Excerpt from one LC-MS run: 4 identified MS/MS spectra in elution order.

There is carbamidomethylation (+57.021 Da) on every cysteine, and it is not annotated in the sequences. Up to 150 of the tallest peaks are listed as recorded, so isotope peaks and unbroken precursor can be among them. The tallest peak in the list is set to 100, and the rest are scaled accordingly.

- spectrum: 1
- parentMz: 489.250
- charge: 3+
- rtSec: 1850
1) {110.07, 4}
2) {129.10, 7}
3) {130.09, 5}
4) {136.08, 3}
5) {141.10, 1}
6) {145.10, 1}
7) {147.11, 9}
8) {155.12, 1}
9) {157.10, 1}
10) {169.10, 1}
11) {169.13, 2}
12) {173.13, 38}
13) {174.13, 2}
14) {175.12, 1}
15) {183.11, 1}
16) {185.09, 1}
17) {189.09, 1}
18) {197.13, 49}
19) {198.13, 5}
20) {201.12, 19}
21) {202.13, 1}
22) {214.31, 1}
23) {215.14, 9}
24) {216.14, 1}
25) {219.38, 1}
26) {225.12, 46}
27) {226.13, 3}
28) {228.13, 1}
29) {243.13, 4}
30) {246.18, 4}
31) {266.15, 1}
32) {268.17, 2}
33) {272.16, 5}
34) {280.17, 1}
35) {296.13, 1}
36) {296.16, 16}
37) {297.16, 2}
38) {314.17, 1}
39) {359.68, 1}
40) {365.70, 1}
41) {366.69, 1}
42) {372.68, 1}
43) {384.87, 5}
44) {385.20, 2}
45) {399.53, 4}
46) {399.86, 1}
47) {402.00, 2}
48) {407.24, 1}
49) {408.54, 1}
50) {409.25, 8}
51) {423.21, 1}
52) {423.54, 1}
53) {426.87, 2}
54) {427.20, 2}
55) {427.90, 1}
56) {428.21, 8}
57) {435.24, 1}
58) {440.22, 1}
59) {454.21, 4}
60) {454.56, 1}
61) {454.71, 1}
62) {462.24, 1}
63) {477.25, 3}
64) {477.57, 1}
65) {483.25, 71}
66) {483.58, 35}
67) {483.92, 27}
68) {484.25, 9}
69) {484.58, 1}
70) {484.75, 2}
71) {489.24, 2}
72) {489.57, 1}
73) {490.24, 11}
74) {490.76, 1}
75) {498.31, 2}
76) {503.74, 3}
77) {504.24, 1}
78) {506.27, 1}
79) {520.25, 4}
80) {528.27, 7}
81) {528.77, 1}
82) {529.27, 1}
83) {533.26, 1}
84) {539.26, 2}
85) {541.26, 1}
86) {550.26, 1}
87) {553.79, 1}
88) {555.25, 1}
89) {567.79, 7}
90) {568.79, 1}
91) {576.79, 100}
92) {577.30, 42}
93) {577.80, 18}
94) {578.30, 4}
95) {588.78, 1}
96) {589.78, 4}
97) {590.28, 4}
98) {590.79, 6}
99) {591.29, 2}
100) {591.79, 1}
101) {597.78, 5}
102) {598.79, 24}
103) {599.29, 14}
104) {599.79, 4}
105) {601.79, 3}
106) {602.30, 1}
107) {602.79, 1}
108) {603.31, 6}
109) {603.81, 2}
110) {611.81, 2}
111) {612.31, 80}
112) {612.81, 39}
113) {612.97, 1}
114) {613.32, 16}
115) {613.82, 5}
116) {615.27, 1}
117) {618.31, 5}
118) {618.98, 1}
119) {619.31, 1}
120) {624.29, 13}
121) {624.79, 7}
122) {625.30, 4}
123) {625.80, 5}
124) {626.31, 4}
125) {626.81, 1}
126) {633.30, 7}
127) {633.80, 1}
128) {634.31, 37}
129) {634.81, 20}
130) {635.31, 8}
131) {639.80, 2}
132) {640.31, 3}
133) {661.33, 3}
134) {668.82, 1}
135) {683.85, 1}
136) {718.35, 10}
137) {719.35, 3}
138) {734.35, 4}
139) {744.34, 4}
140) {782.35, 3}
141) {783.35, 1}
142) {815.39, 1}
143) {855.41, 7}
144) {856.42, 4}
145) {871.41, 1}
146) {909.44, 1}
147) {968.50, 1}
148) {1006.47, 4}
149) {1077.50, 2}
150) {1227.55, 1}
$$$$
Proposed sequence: [+42.0106]-SLAPSIHGHDYVK
Confidence in the match: fairly high
Fragment annotation: {"110.07": "imm H", "129.10": "y1-H2O", "130.09": "y1-NH3", "136.08": "imm Y", "141.10": "int. AP-CO", "147.11": "y1", "157.10": "int. PS-CO", "169.10": "int. AP", "173.13": "int. SI-CO", "174.13": "int. SI-CO 13C", "183.11": "int. SI-H2O", "185.09": "int. PS", "201.12": "int. SI", "202.13": "int. SI 13C", "215.14": "a2", "216.14": "a2 13C", "225.12": "b2-H2O", "226.13": "b2-H2O 13C", "243.13": "b2", "246.18": "y2", "296.16": "b3-H2O", "297.16": "b3-H2O 13C", "314.17": "b3", "359.68": "y6++", "365.70": "b7-H2O++", "384.87": "y10+++", "385.20": "y10+++ 13C", "408.54": "y11+++", "409.25": "y3", "428.21": "y7++", "435.24": "int. PSIH", "483.25": "prec-H2O+++", "483.58": "prec-H2O+++ 13C", "483.92": "prec-H2O+++ 13C2", "484.25": "prec-H2O+++ 13C3", "520.25": "b10-H2O++", "528.27": "y9++", "528.77": "y9++ 13C", "529.27": "y9++ 13C2", "567.79": "y10-H2O++", "576.79": "y10++", "577.30": "y10++ 13C", "577.80": "y10++ 13C2", "578.30": "y10++ 13C3", "601.79": "b11-H2O++", "602.30": "b11-H2O++ 13C", "603.31": "y11-H2O++", "603.81": "y11-H2O++ 13C", "612.31": "y11++", "612.81": "y11++ 13C", "613.32": "y11++ 13C2", "613.82": "y11++ 13C3", "661.33": "y5", "718.35": "y6", "719.35": "y6 13C", "855.41": "y7", "968.50": "y8"}

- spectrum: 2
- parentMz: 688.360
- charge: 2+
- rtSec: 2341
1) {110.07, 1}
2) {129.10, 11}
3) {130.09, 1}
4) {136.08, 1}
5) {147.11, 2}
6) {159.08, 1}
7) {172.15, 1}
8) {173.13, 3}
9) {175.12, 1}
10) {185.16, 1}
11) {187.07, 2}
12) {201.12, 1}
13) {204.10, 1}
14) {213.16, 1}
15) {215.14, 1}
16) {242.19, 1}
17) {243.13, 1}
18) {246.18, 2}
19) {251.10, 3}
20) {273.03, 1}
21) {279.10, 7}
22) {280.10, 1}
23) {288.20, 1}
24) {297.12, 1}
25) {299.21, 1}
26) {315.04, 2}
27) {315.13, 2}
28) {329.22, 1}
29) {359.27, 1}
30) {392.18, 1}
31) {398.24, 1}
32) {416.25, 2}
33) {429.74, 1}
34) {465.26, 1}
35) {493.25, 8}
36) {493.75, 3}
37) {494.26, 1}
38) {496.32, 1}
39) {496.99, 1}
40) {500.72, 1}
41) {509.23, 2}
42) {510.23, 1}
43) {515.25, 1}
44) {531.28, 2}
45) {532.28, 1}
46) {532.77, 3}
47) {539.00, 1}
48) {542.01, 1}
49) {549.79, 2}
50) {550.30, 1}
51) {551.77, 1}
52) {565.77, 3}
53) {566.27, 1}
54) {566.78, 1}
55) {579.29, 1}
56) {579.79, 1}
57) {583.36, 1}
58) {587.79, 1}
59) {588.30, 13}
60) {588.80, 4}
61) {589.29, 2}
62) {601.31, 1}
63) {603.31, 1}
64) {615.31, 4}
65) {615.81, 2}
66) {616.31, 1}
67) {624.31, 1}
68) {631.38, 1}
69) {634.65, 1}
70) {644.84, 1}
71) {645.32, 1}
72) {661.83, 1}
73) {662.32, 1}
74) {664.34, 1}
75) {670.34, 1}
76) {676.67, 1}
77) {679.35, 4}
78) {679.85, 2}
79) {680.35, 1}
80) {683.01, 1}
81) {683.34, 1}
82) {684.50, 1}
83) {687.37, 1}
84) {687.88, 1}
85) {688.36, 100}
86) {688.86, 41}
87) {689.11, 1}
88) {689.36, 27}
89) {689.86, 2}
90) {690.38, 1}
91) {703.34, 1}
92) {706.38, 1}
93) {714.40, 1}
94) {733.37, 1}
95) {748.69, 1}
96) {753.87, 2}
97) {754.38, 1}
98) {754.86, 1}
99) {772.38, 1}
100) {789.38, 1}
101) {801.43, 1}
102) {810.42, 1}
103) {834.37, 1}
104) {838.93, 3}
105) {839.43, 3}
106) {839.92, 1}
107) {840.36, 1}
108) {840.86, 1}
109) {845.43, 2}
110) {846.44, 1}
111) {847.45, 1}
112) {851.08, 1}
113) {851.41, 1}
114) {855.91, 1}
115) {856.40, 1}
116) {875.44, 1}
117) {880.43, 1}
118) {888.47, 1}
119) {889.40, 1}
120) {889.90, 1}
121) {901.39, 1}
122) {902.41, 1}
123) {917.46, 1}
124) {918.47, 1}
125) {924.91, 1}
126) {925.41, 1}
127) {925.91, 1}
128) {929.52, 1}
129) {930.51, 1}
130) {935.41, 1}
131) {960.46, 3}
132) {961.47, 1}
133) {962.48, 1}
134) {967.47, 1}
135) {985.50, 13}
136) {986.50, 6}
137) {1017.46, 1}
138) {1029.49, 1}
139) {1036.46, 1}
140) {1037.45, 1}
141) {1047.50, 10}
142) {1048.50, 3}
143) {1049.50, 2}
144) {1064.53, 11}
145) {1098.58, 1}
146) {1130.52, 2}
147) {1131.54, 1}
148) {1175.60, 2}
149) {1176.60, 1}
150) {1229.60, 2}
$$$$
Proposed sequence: SLKSDMMSHLVK
Confidence in the match: high
Fragment annotation: {"110.07": "imm H", "129.10": "y1-H2O", "130.09": "y1-NH3", "147.11": "y1", "173.13": "a2", "201.12": "b2", "246.18": "y2", "329.22": "b3", "359.27": "y3", "398.24": "b4-H2O", "416.25": "b4", "496.32": "y4", "500.72": "b9-NH3++", "509.23": "b9++", "515.25": "y9-H2O++", "531.28": "b5", "565.77": "b10++", "566.27": "b10++ 13C", "566.78": "b10++ 13C2", "579.29": "y10-H2O++", "579.79": "y10-H2O++ 13C", "583.36": "y5", "588.30": "y10++", "588.80": "y10++ 13C", "615.31": "b11++", "615.81": "b11++ 13C", "616.31": "b11++ 13C2", "644.84": "y11++", "662.32": "b6", "679.35": "prec-H2O++", "679.85": "prec-H2O++ 13C", "688.36": "prec++", "688.86": "prec++ 13C", "689.36": "prec++ 13C2", "689.86": "prec++ 13C3", "714.40": "y6", "845.43": "y7", "846.44": "y7 13C", "847.45": "y7 13C2", "960.46": "y8", "961.47": "y8 13C", "962.48": "y8 13C2", "1017.46": "b9", "1029.49": "y9-H2O", "1047.50": "y9", "1048.50": "y9 13C", "1049.50": "y9 13C2", "1130.52": "b10", "1131.54": "b10 13C", "1175.60": "y10", "1176.60": "y10 13C", "1229.60": "b11"}

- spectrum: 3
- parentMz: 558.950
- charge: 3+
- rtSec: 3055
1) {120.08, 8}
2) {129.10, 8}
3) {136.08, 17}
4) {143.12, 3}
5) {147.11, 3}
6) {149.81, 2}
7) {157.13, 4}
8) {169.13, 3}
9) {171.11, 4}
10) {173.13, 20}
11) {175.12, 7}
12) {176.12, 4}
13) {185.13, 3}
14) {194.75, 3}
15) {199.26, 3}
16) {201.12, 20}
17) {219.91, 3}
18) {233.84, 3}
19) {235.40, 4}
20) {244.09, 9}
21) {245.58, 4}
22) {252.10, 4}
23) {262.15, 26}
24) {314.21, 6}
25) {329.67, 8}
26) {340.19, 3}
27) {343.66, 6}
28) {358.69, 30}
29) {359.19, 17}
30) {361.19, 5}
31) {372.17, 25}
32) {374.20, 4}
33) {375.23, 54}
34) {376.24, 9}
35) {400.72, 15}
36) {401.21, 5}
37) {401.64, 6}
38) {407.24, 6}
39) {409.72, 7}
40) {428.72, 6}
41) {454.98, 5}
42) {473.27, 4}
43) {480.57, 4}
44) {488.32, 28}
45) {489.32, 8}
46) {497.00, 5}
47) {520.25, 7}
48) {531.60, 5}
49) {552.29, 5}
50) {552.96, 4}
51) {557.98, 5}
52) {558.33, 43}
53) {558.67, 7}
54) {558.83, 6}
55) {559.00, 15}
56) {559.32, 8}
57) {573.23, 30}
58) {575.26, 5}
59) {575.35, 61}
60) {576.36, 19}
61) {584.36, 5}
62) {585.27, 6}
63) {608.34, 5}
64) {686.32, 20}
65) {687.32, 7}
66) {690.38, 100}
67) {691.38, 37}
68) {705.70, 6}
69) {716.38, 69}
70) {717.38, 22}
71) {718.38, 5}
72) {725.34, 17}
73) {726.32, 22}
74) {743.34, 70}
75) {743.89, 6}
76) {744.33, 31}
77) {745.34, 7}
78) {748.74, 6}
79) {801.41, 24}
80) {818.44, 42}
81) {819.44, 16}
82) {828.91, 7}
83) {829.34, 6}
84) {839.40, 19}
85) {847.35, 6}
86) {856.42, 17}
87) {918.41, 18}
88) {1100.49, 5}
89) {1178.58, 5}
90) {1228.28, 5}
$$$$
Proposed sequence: TPMENIGLQDSLLSR isolated at M+1
Confidence in the match: fairly high
Fragment annotation: {"171.11": "a2", "173.13": "int. SL-CO", "175.12": "y1", "201.12": "int. SL", "244.09": "int. EN", "262.15": "y2", "314.21": "int. SLL", "375.23": "y3", "376.24": "y3 13C", "400.72": "y7-H2O++", "401.21": "y7-NH3++", "409.72": "y7++", "488.32": "y4", "489.32": "y4 13C", "573.23": "b5", "575.35": "y5", "576.36": "y5 13C", "585.27": "int. PMENI", "608.34": "y11++", "686.32": "b6", "687.32": "b6 13C", "690.38": "y6", "691.38": "y6 13C", "725.34": "b7-H2O", "726.32": "b7-NH3", "743.34": "b7", "801.41": "y7-NH3", "818.44": "y7", "819.44": "y7 13C", "839.40": "b8-NH3", "856.42": "b8"}

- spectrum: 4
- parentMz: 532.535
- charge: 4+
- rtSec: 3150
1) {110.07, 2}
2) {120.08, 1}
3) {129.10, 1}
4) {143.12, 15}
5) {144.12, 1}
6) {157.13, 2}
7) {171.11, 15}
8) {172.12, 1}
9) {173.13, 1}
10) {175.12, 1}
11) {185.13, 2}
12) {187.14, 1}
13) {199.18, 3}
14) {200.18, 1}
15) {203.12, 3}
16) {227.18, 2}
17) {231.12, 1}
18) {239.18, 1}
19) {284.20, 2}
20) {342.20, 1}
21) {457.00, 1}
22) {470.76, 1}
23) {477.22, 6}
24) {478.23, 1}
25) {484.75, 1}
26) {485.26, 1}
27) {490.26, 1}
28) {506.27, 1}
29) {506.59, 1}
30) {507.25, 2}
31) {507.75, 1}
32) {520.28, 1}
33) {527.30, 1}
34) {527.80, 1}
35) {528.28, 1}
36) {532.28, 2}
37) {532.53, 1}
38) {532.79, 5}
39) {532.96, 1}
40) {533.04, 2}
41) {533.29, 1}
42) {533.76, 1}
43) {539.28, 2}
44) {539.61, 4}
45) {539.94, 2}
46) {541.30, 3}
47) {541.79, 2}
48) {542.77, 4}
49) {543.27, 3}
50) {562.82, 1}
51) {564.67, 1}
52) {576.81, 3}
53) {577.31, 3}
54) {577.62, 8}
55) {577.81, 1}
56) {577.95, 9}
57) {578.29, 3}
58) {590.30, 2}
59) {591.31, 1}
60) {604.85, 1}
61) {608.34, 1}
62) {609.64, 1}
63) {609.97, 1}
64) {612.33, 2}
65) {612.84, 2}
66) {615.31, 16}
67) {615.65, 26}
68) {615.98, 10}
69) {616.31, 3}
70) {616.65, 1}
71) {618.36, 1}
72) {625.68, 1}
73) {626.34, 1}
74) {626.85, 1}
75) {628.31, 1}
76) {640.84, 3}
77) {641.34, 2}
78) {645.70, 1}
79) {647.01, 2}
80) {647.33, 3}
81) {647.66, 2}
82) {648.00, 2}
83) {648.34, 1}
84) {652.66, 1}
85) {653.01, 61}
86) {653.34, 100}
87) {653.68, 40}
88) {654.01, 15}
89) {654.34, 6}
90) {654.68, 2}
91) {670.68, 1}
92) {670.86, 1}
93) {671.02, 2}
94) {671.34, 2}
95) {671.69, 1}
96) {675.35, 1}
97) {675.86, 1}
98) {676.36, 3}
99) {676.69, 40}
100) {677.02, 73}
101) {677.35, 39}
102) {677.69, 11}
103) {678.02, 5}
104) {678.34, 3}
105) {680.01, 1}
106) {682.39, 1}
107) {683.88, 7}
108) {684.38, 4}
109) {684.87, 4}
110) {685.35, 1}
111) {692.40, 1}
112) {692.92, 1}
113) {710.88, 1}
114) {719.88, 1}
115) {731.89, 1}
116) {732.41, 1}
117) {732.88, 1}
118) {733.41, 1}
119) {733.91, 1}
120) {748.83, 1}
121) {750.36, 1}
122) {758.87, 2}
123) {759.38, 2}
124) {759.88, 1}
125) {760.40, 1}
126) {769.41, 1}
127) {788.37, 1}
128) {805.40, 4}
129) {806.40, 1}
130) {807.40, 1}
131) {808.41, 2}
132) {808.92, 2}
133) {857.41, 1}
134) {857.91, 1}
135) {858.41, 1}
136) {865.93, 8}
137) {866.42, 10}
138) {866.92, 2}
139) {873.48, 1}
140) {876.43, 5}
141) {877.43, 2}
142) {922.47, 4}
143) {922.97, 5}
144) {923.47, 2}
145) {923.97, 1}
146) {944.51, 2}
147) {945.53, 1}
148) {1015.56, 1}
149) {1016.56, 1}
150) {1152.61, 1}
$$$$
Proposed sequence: VALLDVFREAHAQSIGMNR
Confidence in the match: high
Fragment annotation: {"110.07": "imm H", "120.08": "imm F", "143.12": "a2", "144.12": "a2 13C", "157.13": "int. AL-CO", "171.11": "b2", "172.12": "b2 13C", "175.12": "y1", "185.13": "int. AL", "199.18": "int. LL-CO", "200.18": "int. LL-CO 13C", "227.18": "int. LL", "284.20": "b3", "342.20": "int. LLD", "477.22": "y4", "478.23": "y4 13C", "507.25": "y9++", "507.75": "y9++ 13C", "539.28": "y14+++", "539.61": "y14+++ 13C", "539.94": "y14+++ 13C2", "542.77": "y10++", "543.27": "y10++ 13C", "577.62": "y15+++", "577.95": "y15+++ 13C", "578.29": "y15+++ 13C2", "590.30": "y5", "591.31": "y5 13C", "615.31": "y16+++", "615.65": "y16+++ 13C", "615.98": "y16+++ 13C2", "616.31": "y16+++ 13C3", "626.34": "b11++", "626.85": "b11++ 13C", "653.01": "y17+++", "653.34": "y17+++ 13C", "653.68": "y17+++ 13C2", "654.01": "y17+++ 13C3", "676.69": "y18+++", "677.02": "y18+++ 13C", "677.35": "y18+++ 13C2", "677.69": "y18+++ 13C3", "750.36": "y13-NH3++", "758.87": "y13++", "759.38": "y13++ 13C", "759.88": "y13++ 13C2", "760.40": "b14-H2O++", "769.41": "b14++", "788.37": "y7-NH3", "805.40": "y7", "806.40": "y7 13C", "807.40": "y7 13C2", "808.41": "y14++", "808.92": "y14++ 13C", "857.41": "y15-NH3++", "857.91": "y15-NH3++ 13C", "858.41": "y15-NH3++ 13C2", "865.93": "y15++", "866.42": "y15++ 13C", "866.92": "y15++ 13C2", "876.43": "y8", "877.43": "y8 13C", "922.47": "y16++", "922.97": "y16++ 13C", "923.47": "y16++ 13C2", "923.97": "y16++ 13C3"}

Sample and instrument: Sample from Homo sapiens. Proteins were subjected to digestion with trypsin. Ion dissociation was performed by HCD.